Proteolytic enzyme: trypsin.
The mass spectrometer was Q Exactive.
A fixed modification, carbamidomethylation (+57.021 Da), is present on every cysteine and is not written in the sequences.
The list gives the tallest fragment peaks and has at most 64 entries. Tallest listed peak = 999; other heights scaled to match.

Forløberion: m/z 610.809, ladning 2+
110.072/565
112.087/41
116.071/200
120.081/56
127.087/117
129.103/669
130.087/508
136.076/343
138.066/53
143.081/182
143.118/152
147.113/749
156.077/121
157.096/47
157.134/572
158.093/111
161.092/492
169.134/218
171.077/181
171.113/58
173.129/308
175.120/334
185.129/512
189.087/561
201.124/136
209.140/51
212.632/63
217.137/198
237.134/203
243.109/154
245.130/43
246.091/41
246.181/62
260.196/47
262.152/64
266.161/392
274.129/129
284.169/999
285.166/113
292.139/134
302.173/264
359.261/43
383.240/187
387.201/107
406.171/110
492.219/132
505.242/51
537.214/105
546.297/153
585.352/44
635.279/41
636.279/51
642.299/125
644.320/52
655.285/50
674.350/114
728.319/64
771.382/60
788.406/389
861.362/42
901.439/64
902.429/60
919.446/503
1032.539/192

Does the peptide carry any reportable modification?
No modifications to list.

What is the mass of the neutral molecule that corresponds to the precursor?
Applying (m/z − 1.00728) × 2 yields 1219.603 Da.

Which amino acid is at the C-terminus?
That is lysine (K).

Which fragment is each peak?
284.17 [y2], 147.11 [y1], 129.10 [y1-H2O], 110.07 [imm(H)], 189.09 [b2], 130.09 [y1-NH3], 919.45 [y7], 161.09 [a2], 266.16 [y2-H2O], 788.41 [y6], 136.08 [imm(Y)], 173.13 [internal-SL-CO], 302.17 [b3], 237.13 [internal-VH], 217.14 [internal-LM-CO], 1032.54 [y8], 383.24 [y3], 171.08 [b2-H2O], 243.11 [internal-NQ], 546.30 [y4], 201.12 [internal-SL], 674.35 [y5], 406.17 [internal-NQY], 537.21 [internal-MNQY], 902.43 [y7-NH3], 771.38 [y6-NH3], 209.14 [internal-VH-CO], 505.24 [internal-NQYV], 245.13 [internal-LM], 246.09 [internal-MN]

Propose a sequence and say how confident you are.
TSLMNQYVHK
Assignment confidence: 0.99

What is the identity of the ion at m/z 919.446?
It is y7 at m/z 919.446: the last 7 residues (MNQYVHK), charge 1+.